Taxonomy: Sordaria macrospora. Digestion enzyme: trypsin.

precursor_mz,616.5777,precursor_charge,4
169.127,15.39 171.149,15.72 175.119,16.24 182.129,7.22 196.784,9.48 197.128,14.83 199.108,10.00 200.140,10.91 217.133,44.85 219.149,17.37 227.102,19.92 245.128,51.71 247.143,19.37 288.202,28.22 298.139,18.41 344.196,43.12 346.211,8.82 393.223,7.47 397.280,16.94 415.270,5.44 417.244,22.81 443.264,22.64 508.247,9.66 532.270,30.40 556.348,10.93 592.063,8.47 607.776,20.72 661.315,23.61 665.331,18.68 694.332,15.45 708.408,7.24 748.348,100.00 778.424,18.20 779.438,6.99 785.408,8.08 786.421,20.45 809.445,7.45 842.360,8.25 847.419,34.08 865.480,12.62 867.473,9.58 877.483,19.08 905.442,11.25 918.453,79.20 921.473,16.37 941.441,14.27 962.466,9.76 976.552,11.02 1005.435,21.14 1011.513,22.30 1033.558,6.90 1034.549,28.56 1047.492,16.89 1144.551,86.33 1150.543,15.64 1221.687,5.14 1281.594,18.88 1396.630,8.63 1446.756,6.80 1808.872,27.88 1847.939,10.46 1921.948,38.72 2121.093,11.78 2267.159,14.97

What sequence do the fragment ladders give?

Neutral precursor mass: 2462.282 Da, from m/z 616.5777 at charge 4+.

y series, C-terminal residue first, counted from water plus a proton (19.018):
y1 175.119: +156.101 = R
y2 288.202: +113.083 = L/I
y3 417.244: +129.042 = E
y4 532.270: +115.026 = D
y5 661.315: +129.045 = E
y6 748.348: +87.033 = S
y7 847.419: +99.071 = V
y8 918.453: +71.034 = A
y9 1047.492: +129.039 = E
y10 1144.551: +97.059 = P
y11 1281.594: +137.043 = H
y12 1396.630: +115.036 = D
y 1808.872: +412.242 = unidentified residues
y 1921.948: +113.076 = L/I
y 2267.159: +345.211 = unidentified residues
From: last y ion; to: whole peptide (MH+); difference: 196.13 = perhaps P + V (order unknown)

b ladder, starting at 1.007 for a proton, read from the N-terminus:
b2 197.128: +196.121 = perhaps P + V (order unknown)
b3 344.196: +147.068 = F
b4 443.264: +99.068 = V

The complement of y 1921.948 lies 99.08 from b 443.264: V

So far the sequence reads [196.121]FVVL[412.242]DHPEAVSEDELR, with masses in place of the unread parts. L is written for L/I.

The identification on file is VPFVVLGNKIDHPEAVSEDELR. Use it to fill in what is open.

The gap of 196.121 is VP, calculated 196.121.
The gap of 412.242 is GNKI, calculated 412.243.
Calculated mass 2462.281 Da; observed 2462.282 Da.

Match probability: 0.99
Peak assignments: 175.119 (y1); 197.128 (b2); 199.108 (int(PE-CO)); 217.133 (int(PF-CO)); 219.149 (int(FV-CO)); 227.102 (int(PE)); 245.128 (int(PF)); 247.143 (int(FV)); 288.202 (y2); 298.139 (int(PEA)); 344.196 (b3); 346.211 (int(FVV)); 415.270 (a4); 417.244 (y3); 443.264 (b4); 532.270 (y4); 556.348 (int(PFVVL)); 661.315 (y5); 748.348 (y6); 809.445 (b8-NH3); 847.419 (y7); 918.453 (y8); 1047.492 (y9); 1144.551 (y10); 1281.594 (y11); 1396.630 (y12); 1808.872 (y16); 1921.948 (y17); 2267.159 (y20)